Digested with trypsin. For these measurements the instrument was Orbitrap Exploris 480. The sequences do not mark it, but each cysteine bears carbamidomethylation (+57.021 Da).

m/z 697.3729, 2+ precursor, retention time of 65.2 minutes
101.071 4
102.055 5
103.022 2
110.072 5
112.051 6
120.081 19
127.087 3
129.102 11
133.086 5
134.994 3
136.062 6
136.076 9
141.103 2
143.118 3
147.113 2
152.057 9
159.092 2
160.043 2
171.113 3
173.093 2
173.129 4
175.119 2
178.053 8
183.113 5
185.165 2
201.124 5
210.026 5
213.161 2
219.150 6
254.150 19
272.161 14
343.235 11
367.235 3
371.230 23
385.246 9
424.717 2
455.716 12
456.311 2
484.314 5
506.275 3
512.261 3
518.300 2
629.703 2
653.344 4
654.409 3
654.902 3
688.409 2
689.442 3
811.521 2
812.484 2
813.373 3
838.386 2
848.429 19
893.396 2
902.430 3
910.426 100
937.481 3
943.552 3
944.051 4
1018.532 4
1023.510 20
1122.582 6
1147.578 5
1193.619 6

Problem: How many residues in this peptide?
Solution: A total of 12 residues.

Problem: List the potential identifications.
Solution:
1. VTAVIPCFPYAR	high

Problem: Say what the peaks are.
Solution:
| m/z | ion |
|---|---|
| 910.43 | y7 |
| 371.23 | b4 |
| 1023.51 | y8 |
| 120.08 | immonium F |
| 254.15 | b3-18 |
| 272.16 | b3 |
| 455.72 | y7^2 |
| 343.24 | a4 |
| 136.08 | immonium Y |
| 385.25 | int. TAVI |
| 1193.62 | y10 |
| 1122.58 | y9 |
| 201.12 | b2 |
| 484.31 | b5 |
| 183.11 | b2-18 |
| 173.13 | a2 |
| 653.34 | y5 |
| 143.12 | int. AV-28 |
| 813.37 | y6 |
| 506.28 | y4 |
| 512.26 | y8^2 |
| 171.11 | int. AV |
| 893.40 | y7-17 |
| 185.17 | int. VI-28 |
| 175.12 | y1 |
| 213.16 | int. VI |
| 173.09 | int. TA |

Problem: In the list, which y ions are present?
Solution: y1, y4, y5, y6, y7, y8, y9 and y10.